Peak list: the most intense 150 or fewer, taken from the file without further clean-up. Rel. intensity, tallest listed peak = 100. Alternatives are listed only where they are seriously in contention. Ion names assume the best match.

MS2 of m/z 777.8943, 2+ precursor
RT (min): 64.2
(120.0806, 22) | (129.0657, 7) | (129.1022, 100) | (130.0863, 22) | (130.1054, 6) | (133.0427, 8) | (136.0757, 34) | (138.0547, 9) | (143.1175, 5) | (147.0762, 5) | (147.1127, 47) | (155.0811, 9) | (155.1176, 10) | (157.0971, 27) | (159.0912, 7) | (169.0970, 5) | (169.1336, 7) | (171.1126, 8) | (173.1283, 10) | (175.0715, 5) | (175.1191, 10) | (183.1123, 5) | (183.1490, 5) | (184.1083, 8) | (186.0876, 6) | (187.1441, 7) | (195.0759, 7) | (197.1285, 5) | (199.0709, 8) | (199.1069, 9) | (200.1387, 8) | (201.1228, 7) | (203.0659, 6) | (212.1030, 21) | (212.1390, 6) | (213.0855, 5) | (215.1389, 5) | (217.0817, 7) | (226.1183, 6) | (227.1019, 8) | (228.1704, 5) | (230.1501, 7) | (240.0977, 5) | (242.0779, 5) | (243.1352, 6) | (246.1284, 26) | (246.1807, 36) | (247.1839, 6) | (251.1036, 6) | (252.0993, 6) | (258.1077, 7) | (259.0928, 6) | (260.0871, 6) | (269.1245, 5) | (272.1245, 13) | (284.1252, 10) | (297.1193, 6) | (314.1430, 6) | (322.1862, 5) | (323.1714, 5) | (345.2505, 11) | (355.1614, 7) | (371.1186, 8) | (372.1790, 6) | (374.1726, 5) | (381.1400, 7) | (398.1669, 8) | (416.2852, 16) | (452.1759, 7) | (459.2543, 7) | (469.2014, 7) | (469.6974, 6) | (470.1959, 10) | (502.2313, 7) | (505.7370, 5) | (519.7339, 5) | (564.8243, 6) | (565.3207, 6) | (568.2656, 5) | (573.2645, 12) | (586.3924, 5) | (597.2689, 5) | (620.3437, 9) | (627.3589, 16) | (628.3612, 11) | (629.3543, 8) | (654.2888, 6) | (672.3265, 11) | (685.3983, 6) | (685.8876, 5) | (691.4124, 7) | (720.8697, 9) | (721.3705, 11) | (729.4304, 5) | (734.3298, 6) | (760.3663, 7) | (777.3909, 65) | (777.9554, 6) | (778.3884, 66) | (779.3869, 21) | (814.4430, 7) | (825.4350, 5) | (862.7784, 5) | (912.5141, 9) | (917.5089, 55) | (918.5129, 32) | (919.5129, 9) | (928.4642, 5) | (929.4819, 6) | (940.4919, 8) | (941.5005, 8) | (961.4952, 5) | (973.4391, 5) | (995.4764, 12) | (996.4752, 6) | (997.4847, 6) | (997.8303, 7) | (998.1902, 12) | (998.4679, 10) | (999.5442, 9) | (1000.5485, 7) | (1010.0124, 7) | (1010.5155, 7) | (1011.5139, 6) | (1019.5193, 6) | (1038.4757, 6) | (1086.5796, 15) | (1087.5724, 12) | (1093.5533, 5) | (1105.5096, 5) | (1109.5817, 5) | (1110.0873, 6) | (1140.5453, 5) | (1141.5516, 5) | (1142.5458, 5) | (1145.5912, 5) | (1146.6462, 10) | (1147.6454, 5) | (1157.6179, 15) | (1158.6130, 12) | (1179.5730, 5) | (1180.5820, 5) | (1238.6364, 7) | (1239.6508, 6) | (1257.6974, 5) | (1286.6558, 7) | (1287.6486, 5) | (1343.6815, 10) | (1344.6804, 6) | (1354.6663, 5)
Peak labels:
y1	147.1127
y2	246.1807
y3	345.2505
y4	416.2852
y6	586.3924
y8	912.5141
y9	999.5442
y10	1086.5796
y11	1157.6179
y12	1286.6558
y13	1343.6815
y14 2+	720.8697
b2	212.1030
b3	269.1245
b4	398.1669
b5	469.2014
y1-H2O	129.1022
y1-NH3	130.0863
y2-H2O	228.1704
b2-NH3	195.0759
b3-NH3	252.0993
b4-NH3	381.1400
b5-NH3	452.1759
a2	184.1083
int. GEA-H2O	240.0977
int. GEA	258.1077
int. PGE	284.1252
int. PGEA	355.1614
imm(Y)	136.0757
y1-H2O isotope	130.1054
y2 isotope	247.1839
y14 2+ isotope	721.3705
y9 isotope	1000.5485
y11 isotope	1158.6130
y12 isotope	1287.6486
y13 isotope	1344.6804
ID: NPGEASSYYAVAVVK [0.99]
PTMs: none
Elemental formula: C70H107N17O23
Theoretical neutral mass: 1553.7726 Da
Intensity explained: 33%
Source protein: Serotransferrin (C3TVB1)
Residues: 422-436
Precursor neutral mass: 1553.774 Da
Cleavage: one end was not made by the enzyme
Stretches of unproven order: A10-V11

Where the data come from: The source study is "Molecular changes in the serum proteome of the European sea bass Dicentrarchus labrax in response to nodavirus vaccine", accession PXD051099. The sample originates from Dicentrarchus labrax. The sample: material: blood serum. Protease for the digest: trypsin. Recorded on Orbitrap Exploris 480.